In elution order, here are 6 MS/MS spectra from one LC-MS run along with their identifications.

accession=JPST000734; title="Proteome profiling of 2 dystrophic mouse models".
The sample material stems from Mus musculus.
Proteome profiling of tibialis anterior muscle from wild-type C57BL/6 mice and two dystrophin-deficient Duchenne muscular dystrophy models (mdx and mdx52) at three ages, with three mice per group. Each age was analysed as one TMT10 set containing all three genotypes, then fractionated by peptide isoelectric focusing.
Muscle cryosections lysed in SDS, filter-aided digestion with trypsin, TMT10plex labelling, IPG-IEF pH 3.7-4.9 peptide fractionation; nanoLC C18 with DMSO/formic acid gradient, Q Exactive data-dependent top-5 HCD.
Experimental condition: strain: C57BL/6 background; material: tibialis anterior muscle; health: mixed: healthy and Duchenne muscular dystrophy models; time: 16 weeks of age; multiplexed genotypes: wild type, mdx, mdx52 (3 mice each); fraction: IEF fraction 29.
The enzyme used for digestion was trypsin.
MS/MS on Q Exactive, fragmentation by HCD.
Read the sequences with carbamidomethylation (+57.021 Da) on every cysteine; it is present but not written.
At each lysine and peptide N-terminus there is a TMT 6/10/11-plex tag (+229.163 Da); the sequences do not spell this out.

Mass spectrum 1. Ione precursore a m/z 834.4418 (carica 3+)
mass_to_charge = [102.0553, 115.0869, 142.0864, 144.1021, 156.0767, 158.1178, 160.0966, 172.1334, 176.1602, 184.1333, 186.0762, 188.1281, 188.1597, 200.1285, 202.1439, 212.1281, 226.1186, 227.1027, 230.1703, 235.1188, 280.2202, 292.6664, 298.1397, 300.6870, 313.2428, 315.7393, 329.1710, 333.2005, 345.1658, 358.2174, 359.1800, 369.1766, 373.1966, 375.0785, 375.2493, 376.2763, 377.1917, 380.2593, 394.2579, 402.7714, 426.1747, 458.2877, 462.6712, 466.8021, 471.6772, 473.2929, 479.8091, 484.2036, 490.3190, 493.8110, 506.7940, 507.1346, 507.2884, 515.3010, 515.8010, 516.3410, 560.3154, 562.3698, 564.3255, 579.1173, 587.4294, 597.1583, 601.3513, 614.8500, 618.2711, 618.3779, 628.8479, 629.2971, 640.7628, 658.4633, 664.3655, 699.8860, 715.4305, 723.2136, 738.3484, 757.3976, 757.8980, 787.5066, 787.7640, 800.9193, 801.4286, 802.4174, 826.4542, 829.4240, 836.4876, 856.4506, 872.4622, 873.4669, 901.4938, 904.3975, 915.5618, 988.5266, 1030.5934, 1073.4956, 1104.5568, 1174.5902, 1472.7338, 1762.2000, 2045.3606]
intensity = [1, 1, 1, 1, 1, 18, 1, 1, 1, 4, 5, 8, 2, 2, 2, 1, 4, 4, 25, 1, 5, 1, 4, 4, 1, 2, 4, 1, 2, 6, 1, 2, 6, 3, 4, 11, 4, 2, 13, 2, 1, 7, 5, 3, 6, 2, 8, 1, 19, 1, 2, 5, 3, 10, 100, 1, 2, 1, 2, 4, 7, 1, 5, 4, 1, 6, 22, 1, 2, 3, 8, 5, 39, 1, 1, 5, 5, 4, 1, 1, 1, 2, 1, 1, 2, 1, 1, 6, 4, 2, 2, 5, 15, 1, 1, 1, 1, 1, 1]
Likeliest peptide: KAEQDPEAADSGEPQNK
Confidence in the match: almost certain
Calculated monoisotopic mass: 2500.3014 Da | Cleavages seen: 16 of 16 | Residues the ladder does not order: none
Peak labels: 102.0553 (imm(E)), 226.1186 (int(PQ)), 227.1027 (int(PE)), 230.1703 (tag ion), 298.1397 (int(PEA)), 358.2174 (y4++), 369.1766 (int(PEAA)), 376.2763 (y1+), 394.2579 (b3++), 458.2877 (b4++), 473.2929 (y2-NH3+), 484.2036 (int(PEAAD)), 490.3190 (y2+), 506.7940 (b5-H2O++), 507.2884 (b5-NH3++), 515.8010 (b5++), 564.3255 (b6++), 587.4294 (b1+), 601.3513 (y3-NH3+), 618.3779 (y3+), 628.8479 (b7++), 658.4633 (b2+), 664.3655 (b8++), 699.8860 (b9++), 715.4305 (y4+), 757.3976 (b10++), 757.8980 (b10++ iso1), 787.5066 (b3+), 800.9193 (b11++), 826.4542 (y5-H2O+), 829.4240 (b12++), 901.4938 (y6+), 915.5618 (b4+), 988.5266 (y7+), 1030.5934 (b5+), 1174.5902 (y9+)

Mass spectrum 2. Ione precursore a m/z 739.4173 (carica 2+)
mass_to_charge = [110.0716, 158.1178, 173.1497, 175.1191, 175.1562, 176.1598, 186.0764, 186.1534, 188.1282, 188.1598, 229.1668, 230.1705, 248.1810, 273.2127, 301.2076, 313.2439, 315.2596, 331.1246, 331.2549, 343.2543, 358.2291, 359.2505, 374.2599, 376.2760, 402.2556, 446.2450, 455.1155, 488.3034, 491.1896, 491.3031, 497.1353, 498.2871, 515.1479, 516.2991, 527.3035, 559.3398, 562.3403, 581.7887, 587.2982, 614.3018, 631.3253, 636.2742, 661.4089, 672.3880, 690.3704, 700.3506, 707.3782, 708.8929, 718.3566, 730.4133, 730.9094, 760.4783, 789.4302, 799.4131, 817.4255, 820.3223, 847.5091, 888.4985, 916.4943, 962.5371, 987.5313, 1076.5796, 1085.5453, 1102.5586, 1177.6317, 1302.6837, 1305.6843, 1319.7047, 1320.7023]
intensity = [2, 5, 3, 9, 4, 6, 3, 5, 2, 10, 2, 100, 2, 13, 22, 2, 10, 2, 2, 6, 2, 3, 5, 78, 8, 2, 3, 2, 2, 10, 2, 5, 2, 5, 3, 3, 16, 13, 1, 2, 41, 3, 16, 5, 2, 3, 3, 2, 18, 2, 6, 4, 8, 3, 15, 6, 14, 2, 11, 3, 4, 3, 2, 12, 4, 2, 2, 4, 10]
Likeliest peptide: ATNDSVVADK
Confidence in the match: almost certain
Calculated monoisotopic mass: 1476.8190 Da | Cleavages seen: 9 of 9 | Residues the ladder does not order: none
Peak labels: 230.1705 (tag ion), 273.2127 (a1+), 301.2076 (b1+), 331.1246 (int(TND)), 359.2505 (y1-NH3+), 374.2599 (a2+), 376.2760 (y1+), 402.2556 (b2+), 488.3034 (a3+), 491.3031 (y2+), 498.2871 (b3-H2O+), 516.2991 (b3+), 562.3403 (y3+), 614.3018 (b4-NH3+), 631.3253 (b4+), 661.4089 (y4+), 700.3506 (b5-H2O+), 718.3566 (b5+), 730.4133 (parent-H2O++), 730.9094 (parent-NH3++), 760.4783 (y5+), 789.4302 (a6+), 799.4131 (b6-H2O+), 817.4255 (b6+), 847.5091 (y6+), 888.4985 (a7+), 916.4943 (b7+), 962.5371 (y7+), 987.5313 (b8+), 1076.5796 (y8+), 1102.5586 (b9+), 1177.6317 (y9+)

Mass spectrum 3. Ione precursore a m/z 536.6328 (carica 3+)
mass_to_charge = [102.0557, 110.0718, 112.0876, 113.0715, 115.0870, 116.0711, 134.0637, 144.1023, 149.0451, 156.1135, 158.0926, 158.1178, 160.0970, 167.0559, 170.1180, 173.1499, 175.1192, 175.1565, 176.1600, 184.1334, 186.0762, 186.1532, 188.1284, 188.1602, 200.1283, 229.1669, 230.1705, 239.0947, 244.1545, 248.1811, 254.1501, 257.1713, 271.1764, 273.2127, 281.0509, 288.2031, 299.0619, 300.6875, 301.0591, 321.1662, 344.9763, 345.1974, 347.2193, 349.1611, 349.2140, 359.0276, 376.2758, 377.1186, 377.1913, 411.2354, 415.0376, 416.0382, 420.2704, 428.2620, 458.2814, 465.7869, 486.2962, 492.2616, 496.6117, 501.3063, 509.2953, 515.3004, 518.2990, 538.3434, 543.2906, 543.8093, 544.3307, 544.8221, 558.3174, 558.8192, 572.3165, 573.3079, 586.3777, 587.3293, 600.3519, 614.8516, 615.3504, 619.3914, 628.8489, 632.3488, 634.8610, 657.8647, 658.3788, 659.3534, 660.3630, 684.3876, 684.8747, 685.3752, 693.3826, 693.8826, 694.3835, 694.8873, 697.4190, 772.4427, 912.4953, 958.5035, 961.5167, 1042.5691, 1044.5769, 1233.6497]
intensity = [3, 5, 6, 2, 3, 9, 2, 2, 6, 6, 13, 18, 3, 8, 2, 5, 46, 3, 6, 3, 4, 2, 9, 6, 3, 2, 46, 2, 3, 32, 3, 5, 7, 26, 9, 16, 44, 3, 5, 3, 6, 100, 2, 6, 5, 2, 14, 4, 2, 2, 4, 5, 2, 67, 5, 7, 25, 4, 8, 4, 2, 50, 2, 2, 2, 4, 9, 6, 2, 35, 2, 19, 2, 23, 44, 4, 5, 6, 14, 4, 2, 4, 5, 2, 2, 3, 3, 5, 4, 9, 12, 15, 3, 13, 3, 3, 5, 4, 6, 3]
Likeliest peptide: DLDKADGM(ox)IR
Confidence in the match: almost certain
Calculated monoisotopic mass: 1606.8754 Da | Cleavages seen: 9 of 9 | Residues the ladder does not order: none
Peak labels: 112.0876 (imm(R-NH3)), 158.0926 (y1-NH3+), 175.1192 (y1+), 230.1705 (tag ion), 271.1764 (y2-NH3+), 288.2031 (y2+), 345.1974 (b1+), 428.2620 (y4-CH4SO+), 458.2814 (b2+), 465.7869 (b4++), 486.2962 (y7-CH4SO++), 492.2616 (y4+), 501.3063 (b5++), 515.3004 (parent-CH4SO+++), 518.2990 (y7++), 543.2906 (y5-CH4SO+), 544.3307 (int(DKA)), 558.8192 (b6++), 573.3079 (b3+), 586.3777 (int(LDK)), 587.3293 (b7++), 600.3519 (y9-CH4SO++), 632.3488 (y9++), 659.3534 (int(DKAD))

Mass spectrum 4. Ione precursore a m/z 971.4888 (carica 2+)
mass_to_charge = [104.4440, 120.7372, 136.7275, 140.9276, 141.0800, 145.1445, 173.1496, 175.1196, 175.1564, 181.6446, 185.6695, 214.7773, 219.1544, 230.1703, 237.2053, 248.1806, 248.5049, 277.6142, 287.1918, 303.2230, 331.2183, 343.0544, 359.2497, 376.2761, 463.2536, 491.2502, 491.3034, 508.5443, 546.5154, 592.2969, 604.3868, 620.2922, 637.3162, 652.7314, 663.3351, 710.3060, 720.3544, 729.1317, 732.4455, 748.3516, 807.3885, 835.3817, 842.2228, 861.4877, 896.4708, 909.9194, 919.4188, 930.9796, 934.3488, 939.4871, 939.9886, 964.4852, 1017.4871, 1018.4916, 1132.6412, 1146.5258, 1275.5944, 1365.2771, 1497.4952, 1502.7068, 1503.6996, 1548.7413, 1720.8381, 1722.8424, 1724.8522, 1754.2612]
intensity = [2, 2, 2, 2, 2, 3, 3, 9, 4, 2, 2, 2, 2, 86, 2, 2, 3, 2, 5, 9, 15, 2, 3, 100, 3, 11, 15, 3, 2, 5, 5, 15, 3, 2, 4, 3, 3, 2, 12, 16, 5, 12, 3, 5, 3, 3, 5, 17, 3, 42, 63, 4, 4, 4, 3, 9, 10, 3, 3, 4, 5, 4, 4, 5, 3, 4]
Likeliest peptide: TCEQSM(ox)VEQLDK
Confidence in the match: almost certain
Calculated monoisotopic mass: 1940.9589 Da | Cleavages seen: 10 of 11 | Residues the ladder does not order: M6-V7
Peak labels: 230.1703 (tag ion), 303.2230 (a1+), 331.2183 (b1+), 359.2497 (y1-NH3+), 376.2761 (y1+), 463.2536 (a2+), 491.2502 (b2+), 491.3034 (y2+), 592.2969 (a3+), 604.3868 (y3+), 620.2922 (b3+), 720.3544 (a4+), 732.4455 (y4+), 748.3516 (b4+), 807.3885 (a5+), 835.3817 (b5+), 861.4877 (y5+), 939.4871 (parent-CH4SO++), 939.9886 (parent-CH4SO++ iso1), 1017.4871 (b7-CH4SO+), 1018.4916 (b7-CH4SO+ iso1), 1146.5258 (b8-CH4SO+), 1502.7068 (b11-CH4SO+), 1503.6996 (b11-CH4SO+ iso1)

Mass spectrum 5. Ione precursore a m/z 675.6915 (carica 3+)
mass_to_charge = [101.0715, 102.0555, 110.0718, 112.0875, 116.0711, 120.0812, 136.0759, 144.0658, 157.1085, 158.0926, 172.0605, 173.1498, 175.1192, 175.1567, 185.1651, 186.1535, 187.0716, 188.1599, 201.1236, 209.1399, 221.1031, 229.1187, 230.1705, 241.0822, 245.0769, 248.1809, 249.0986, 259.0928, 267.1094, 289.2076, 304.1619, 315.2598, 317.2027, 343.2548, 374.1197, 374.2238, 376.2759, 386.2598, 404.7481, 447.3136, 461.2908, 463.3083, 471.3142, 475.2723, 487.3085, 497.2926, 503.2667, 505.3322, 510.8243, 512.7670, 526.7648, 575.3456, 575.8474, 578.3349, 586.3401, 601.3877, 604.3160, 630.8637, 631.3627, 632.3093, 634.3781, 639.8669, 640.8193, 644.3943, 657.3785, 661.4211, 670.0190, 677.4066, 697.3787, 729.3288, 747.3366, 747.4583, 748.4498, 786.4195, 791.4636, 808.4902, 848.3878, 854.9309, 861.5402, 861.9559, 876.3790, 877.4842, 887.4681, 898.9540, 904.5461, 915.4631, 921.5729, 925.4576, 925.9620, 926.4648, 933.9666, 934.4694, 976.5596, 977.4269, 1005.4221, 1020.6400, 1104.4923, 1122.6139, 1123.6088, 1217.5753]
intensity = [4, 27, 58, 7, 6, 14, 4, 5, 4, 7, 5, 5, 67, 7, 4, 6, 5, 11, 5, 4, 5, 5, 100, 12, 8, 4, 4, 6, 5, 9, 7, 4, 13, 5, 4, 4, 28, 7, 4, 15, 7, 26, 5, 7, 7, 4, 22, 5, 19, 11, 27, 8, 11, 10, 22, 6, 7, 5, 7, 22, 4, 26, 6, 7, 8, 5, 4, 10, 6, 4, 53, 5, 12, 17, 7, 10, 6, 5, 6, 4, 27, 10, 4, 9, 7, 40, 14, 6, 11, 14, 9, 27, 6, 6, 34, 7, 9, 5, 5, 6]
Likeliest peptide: SGEEDEEVLFKER
Confidence in the match: almost certain
Calculated monoisotopic mass: 2024.0468 Da | Cleavages seen: 12 of 12 | Residues the ladder does not order: none
Peak labels: 102.0555 (imm(E)), 112.0875 (imm(R-NH3)), 120.0812 (imm(F)), 157.1085 (y1-H2O+), 158.0926 (y1-NH3+), 175.1192 (y1+), 230.1705 (tag ion), 289.2076 (a1+), 304.1619 (y2+), 317.2027 (b1+), 374.1197 (int(EED)), 374.2238 (b2+), 404.7481 (y4++), 461.2908 (y5++), 475.2723 (a3+), 503.2667 (b3+), 510.8243 (y6++), 575.3456 (y7++), 575.8474 (y7++ iso1), 604.3160 (a4+), 630.8637 (y8-H2O++), 631.3627 (y8-H2O++ iso1), 632.3093 (b4+), 634.3781 (int(FKE)), 639.8669 (y8++), 644.3943 (y3-NH3+), 661.4211 (y3+), 670.0190 (parent-NH3+++), 697.3787 (y9++), 729.3288 (b5-H2O+), 747.3366 (b5+), 747.4583 (int(LFKE)), 791.4636 (y4-NH3+), 808.4902 (y4+), 848.3878 (a6+), 854.9309 (y12++), 876.3790 (b6+), 904.5461 (y5-NH3+), 921.5729 (y5+), 977.4269 (a7+), 1005.4221 (b7+), 1020.6400 (y6+), 1104.4923 (b8+), 1217.5753 (b9+)

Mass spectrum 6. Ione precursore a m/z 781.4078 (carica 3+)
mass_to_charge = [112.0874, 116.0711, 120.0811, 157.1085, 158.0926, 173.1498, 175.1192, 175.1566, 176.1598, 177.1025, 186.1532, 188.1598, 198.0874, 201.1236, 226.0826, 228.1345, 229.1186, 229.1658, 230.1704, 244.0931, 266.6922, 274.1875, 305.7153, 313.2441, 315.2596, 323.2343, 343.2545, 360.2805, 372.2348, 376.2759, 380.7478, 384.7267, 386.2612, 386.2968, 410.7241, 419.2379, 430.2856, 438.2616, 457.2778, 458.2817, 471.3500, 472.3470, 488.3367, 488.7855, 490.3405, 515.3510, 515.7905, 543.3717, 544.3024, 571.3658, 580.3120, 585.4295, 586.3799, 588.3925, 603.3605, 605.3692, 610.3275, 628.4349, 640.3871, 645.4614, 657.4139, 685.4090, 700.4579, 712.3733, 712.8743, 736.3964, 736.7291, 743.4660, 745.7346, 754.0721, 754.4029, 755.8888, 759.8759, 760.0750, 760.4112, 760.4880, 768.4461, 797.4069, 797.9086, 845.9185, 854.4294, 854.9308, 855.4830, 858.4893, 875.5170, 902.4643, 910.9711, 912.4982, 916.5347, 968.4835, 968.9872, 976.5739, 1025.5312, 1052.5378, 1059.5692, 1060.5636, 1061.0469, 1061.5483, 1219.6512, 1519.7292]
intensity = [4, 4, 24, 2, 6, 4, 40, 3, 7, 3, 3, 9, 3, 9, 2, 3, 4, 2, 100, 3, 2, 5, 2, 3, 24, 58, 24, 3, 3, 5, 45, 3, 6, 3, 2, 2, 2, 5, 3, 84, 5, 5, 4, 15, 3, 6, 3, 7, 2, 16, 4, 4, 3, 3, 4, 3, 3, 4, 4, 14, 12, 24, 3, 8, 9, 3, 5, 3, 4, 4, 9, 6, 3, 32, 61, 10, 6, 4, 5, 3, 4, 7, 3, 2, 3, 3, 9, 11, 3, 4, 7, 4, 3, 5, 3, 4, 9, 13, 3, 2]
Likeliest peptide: IDINM(ox)SGFNETDDLKR
Confidence in the match: almost certain
Calculated monoisotopic mass: 2341.1990 Da | Cleavages seen: 13 of 15 | Residues the ladder does not order: G7-F8, N9-E10
Peak labels: 112.0874 (imm(R-NH3)), 120.0811 (imm(F)), 157.1085 (y1-H2O+), 158.0926 (y1-NH3+), 175.1192 (y1+), 201.1236 (int(DI-CO)), 226.0826 (int(NE-H2O)), 228.1345 (int(IN)), 229.1186 (int(DI)), 230.1704 (tag ion), 244.0931 (int(NE)), 266.6922 (y2++), 315.2596 (a1+), 323.2343 (y3++), 343.2545 (b1+), 372.2348 (y4-NH3++), 380.7478 (y4++), 430.2856 (a2+), 438.2616 (y5++), 458.2817 (b2+), 471.3500 (int(LK)), 488.7855 (y6++), 515.3510 (y2-NH3+), 543.3717 (a3+), 544.3024 (y7-H2O++), 571.3658 (b3+), 586.3799 (int(DLK)), 610.3275 (y8++), 628.4349 (y3-NH3+), 645.4614 (y3+), 657.4139 (a4+), 685.4090 (b4+), 712.3733 (y10++), 712.8743 (y10++ iso1), 743.4660 (y4-NH3+), 755.8888 (y11++), 760.0750 (parent-CH4SO+++), 760.4112 (parent-CH4SO+++ iso1), 760.4880 (y4+), 768.4461 (b5-CH4SO+), 855.4830 (b6-CH4SO+), 858.4893 (y5-NH3+), 875.5170 (y5+), 912.4982 (b7-CH4SO+), 1059.5692 (b8-CH4SO+), 1060.5636 (b8-CH4SO+ iso1), 1219.6512 (y8+)